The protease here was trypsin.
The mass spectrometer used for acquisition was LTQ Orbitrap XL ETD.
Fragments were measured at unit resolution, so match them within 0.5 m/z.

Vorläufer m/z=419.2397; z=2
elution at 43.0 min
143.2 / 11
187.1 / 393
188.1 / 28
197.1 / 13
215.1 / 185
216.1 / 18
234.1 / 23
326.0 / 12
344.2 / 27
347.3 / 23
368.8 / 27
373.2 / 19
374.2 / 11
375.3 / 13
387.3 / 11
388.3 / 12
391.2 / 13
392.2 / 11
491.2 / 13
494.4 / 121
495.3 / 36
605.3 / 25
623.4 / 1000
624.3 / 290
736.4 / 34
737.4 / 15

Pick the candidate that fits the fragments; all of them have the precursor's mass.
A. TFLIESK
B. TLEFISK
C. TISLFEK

Option B, TLEFISK.

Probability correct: 0.99
Fragment assignments: 187.1 -> a2, 197.1 -> b2-H2O, 215.1 -> b2, 234.1 -> y2, 344.2 -> b3, 347.3 -> y3, 368.8 -> y6 2+, 491.2 -> b4, 494.4 -> y4, 495.3 -> y4 isotope, 605.3 -> y5-H2O, 623.4 -> y5, 624.3 -> y5 isotope, 736.4 -> y6, 737.4 -> y6 isotope